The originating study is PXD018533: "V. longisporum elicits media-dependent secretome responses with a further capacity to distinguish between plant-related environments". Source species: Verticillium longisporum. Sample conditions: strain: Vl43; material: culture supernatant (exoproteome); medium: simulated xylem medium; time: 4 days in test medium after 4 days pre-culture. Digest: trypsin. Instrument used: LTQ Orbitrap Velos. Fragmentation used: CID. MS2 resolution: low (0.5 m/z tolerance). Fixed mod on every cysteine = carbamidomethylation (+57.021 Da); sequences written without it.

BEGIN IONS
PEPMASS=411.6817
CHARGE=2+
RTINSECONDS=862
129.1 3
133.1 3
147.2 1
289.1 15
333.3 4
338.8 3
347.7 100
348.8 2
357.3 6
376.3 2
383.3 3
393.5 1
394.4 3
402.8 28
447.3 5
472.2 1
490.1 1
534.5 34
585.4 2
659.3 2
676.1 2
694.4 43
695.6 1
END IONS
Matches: {"GACSNWK": "99%"}
PTMs: only the fixed ones
Elemental formula: C34H51N11O11S
Calculated monoisotopic mass: 821.3490 Da
Bond coverage: 6 of 6
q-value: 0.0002
Observed mass: 821.349 Da
Residues the ladder does not order: none
Annotated peaks:
ion	m/z
y1	147.2
b3	289.1
y2	333.3
y5^2	347.7
b4	376.3
y6^2	383.3
precursor-H2O^2	402.8
y3	447.3
b5-H2O	472.2
y4	534.5
b6-NH3	659.3
y5	694.4
y5 13C	695.6